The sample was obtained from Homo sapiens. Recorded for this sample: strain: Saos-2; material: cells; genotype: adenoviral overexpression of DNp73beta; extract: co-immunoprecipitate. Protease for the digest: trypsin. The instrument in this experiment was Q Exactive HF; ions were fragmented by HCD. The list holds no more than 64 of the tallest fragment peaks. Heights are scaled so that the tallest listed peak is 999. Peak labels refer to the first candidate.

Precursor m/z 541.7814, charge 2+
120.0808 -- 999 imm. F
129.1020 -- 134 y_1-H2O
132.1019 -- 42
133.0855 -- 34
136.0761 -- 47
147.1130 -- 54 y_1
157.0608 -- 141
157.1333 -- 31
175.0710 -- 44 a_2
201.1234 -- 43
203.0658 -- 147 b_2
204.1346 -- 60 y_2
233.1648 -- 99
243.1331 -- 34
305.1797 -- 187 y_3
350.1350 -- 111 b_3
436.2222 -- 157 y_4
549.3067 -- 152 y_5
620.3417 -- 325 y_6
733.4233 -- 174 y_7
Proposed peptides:
1) SDFLALMTGK (confidence 99%)
PTMs: none
Formula: C48H79N11O15S
Monoisotopic mass: 1081.5478 Da
Precursor mass error: +0.4 ppm
Matched intensity: 84%
Bond coverage: 8 of 9
From protein: Sterol carrier protein 2 (SCP2, P22307)
Organism: Homo sapiens
Cleavage: one end was not made by the enzyme
Order taken from the database: S1-D2